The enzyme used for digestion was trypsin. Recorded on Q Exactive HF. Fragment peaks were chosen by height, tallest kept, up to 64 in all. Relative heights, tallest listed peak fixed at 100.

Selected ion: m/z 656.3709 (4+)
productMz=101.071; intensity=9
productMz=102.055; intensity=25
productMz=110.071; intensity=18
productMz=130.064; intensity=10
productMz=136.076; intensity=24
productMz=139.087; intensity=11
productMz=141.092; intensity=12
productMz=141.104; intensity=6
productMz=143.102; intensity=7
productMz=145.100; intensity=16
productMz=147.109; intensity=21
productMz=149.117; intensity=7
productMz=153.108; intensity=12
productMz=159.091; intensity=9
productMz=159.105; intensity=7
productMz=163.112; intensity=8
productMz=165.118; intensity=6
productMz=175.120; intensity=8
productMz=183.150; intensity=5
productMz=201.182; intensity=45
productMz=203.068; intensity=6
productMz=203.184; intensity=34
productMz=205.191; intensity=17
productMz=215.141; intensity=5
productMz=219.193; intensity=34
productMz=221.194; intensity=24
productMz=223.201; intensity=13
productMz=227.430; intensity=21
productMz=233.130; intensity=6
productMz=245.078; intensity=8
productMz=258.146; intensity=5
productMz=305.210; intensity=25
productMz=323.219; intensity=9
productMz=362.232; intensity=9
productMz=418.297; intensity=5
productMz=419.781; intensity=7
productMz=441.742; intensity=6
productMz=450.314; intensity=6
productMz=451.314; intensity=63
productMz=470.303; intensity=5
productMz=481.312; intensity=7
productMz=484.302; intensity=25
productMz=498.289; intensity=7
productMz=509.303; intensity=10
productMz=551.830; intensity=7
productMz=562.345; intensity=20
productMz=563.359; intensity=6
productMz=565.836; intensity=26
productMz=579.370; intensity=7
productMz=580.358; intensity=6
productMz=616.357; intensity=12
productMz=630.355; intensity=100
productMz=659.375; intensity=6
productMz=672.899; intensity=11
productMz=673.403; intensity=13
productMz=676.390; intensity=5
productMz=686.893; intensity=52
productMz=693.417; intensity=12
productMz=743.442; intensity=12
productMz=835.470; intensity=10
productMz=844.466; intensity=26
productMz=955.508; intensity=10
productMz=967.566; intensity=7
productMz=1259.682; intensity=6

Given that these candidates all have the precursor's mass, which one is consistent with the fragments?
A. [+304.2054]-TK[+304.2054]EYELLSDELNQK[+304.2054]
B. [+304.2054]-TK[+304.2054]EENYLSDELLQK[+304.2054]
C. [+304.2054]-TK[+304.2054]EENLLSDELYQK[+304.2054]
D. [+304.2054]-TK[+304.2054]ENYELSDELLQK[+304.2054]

A, peptide [+304.2054]-TK[+304.2054]EYELLSDELNQK[+304.2054]. A count of matched b and y ions gives 10 for A, 4 for B, 4 for C and 4 for D.

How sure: confident, 99%
Assigned peaks: y1 = 451.31 | y2 = 579.37 | y3 = 693.42 | b2 2+ = 419.78 | b3 2+ = 484.30 | b4 2+ = 565.84 | b5 = 1259.68 | b5 2+ = 630.36 | b6 2+ = 686.89 | b7 2+ = 743.44 | b9 2+ = 844.47 | y2-NH3 = 562.35 | y3-NH3 = 676.39 | b9-H2O 2+ = 835.47 | imm. Q = 101.07 | imm. E = 102.06 | imm. Y = 136.08 | whole tag = 305.21